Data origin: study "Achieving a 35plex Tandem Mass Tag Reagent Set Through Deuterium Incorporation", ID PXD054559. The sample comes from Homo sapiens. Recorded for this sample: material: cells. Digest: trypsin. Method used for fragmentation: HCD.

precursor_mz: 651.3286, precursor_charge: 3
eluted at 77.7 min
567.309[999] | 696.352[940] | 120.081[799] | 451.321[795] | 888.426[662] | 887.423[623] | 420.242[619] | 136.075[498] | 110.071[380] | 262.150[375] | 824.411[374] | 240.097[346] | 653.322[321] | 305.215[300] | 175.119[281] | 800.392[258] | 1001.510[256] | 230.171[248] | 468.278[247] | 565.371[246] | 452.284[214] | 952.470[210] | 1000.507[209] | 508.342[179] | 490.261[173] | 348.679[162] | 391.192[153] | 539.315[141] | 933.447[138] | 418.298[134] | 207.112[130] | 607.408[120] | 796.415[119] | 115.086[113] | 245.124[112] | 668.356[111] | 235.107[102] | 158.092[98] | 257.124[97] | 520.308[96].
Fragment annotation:
immonium F 120.08
immonium Y 136.08
y1-NH3 158.09
y1 175.12
internal-SF-CO 207.11
internal-SF 235.11
y2-NH3 245.12
internal-QQ 257.12
y2 262.15
whole tag 305.22
y3 391.19
b1 420.24
y4 490.26
a2 539.32
b2 567.31
y5 653.32
a3 668.36
b3 696.35
a4 796.42
y6 800.39
b4 824.41
y7 887.42
y7 iso1 888.43
b5 952.47
y8 1000.51
y8 iso1 1001.51
Best match: [+304.2071]-DFEQQLSFYVESR
ID confidence: very strong, 99%
Alternatives: n/a
Theoretical neutral mass: 1950.9648 Da
Bond coverage: 12 of 12
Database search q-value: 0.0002
Measured neutral mass: 1950.964 Da